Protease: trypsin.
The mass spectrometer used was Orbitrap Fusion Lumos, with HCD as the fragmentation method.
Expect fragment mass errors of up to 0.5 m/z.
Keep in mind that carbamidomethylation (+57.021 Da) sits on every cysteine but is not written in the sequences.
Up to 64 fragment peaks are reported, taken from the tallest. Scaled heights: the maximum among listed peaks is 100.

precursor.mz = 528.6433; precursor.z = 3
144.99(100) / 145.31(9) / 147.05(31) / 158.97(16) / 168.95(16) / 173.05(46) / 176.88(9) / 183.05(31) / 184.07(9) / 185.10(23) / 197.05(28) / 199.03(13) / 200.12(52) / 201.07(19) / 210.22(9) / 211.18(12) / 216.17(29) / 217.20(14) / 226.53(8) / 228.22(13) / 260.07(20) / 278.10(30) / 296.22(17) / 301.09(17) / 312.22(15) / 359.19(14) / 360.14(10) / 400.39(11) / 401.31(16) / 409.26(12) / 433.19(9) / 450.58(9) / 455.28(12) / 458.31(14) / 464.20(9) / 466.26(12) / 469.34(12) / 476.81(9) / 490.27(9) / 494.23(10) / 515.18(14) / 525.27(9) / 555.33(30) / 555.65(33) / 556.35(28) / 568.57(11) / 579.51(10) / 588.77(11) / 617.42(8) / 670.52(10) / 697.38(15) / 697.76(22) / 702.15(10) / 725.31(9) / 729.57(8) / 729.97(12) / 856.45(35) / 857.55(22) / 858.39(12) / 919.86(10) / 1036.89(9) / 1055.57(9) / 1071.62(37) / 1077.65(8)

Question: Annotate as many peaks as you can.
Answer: [(144.99, "a2"), (147.05, "y1"), (158.97, "Imm-W"), (173.05, "b2"), (260.07, "y2"), (278.10, "y5^2+"), (301.09, "b3"), (359.19, "y3"), (458.31, "y4"), (515.18, "b9^2+"), (555.33, "y5"), (670.52, "y6"), (856.45, "y7"), (857.55, "y7 isotope"), (1071.62, "y9")]

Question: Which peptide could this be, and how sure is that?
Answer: TAQVLSKWDPVVLK [confident, 99%]

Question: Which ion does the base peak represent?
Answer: Identity of m/z 144.99: a2 - the first 2 residues (TA), charge 1+, minus CO.

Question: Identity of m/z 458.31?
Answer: The peak at m/z 458.31 is assigned to y4, which represents the last 4 residues (VVLK), charge 1+.

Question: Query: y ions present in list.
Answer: y1, y2, y3, y4, y5, y6, y7 and y9.

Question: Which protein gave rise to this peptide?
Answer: U3 small nucleolar RNA-associated protein 14 homolog A (UTP14A, Q9BVJ6), residues 137 to 150.